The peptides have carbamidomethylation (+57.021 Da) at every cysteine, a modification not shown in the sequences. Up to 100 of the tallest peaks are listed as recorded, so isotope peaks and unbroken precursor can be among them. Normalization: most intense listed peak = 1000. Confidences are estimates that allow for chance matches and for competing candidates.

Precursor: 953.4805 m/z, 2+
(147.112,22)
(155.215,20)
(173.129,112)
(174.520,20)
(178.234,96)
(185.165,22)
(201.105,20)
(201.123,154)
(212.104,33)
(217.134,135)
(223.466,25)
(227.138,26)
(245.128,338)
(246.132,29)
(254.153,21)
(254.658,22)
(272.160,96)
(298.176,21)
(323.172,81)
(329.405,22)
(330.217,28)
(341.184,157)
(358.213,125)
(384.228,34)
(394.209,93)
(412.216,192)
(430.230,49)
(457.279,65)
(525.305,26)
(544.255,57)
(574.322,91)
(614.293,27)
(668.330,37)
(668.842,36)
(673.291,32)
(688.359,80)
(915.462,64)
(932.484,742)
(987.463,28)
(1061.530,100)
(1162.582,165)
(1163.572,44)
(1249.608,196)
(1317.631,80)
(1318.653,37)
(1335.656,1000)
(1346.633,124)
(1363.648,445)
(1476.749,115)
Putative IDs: {"SLASAINSTEPFNGQELK": "firm"}
Modifications: none; Chemical formula: C82H132N22O30; Monoisotopic mass: 1904.9480 Da; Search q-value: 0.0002; Protein match: Uncharacterized protein LOC113503664 (LOC113503664, A0A7E5WL72); Protein positions: 1657-1674; Taxon: Trichoplusia ni; Order not shown by the fragments: S1-L2, S4-A5, P11-F12, G14-L17
Fragment ions:
| m/z | ion |
|---|---|
| 147.11 | y1 |
| 173.13 | a2 |
| 201.12 | b2 |
| 217.13 | int. PF-CO |
| 245.13 | int. PF |
| 246.13 | int. PF isotope |
| 254.15 | b3-H2O |
| 272.16 | b3 |
| 341.18 | b4-H2O |
| 412.22 | b5-H2O |
| 430.23 | b5 |
| 525.31 | b6-H2O |
| 544.26 | int. PFNGQ |
| 574.32 | y5 |
| 673.29 | int. PFNGQE |
| 688.36 | y6 |
| 915.46 | y8-NH3 |
| 932.48 | y8 |
| 1061.53 | y9 |
| 1162.58 | y10 |
| 1249.61 | y11 |
| 1346.63 | y12-NH3 |
| 1363.65 | y12 |
| 1476.75 | y13 |

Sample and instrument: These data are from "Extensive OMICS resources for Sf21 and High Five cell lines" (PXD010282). Species listed for the study: Spodoptera frugiperda and Trichoplusia ni. The proteins were cleaved with trypsin. Charge deconvolution was applied to those fragments whose charge was readable.